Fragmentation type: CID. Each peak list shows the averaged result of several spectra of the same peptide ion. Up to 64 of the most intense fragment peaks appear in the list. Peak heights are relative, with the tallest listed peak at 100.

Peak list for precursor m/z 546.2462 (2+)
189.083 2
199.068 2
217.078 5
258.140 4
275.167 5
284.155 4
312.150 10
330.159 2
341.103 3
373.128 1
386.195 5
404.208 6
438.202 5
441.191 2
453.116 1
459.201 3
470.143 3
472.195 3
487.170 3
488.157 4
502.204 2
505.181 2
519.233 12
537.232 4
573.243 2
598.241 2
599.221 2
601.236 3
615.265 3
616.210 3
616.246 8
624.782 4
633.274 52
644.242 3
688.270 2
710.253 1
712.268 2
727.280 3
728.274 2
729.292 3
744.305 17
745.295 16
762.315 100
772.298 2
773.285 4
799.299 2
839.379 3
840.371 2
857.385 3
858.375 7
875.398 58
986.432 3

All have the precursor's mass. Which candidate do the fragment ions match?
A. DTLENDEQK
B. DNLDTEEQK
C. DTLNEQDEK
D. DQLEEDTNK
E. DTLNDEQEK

A.

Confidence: 99%
What each peak is:
762.32	y6
875.40	y7
633.27	y5
744.31	y6-H2O
745.30	y6-NH3
519.23	y4
312.15	b3-H2O
616.25	y5-NH3
858.38	y7-NH3
404.21	y3
386.20	y3-H2O
275.17	y2
438.20	y7(2+)
217.08	b2
537.23	precursor-H2O(2+)
488.16	int(ENDE)
258.14	y2-NH3
459.20	b4
487.17	int(NDEQ)
615.27	y5-H2O
472.20	int(LEND)
857.39	y7-H2O
502.20	y4-NH3
189.08	a2
199.07	b2-H2O
330.16	b3
441.19	b4-H2O
573.24	b5
799.30	b7-H2O
688.27	b6
373.13	int(DEQ)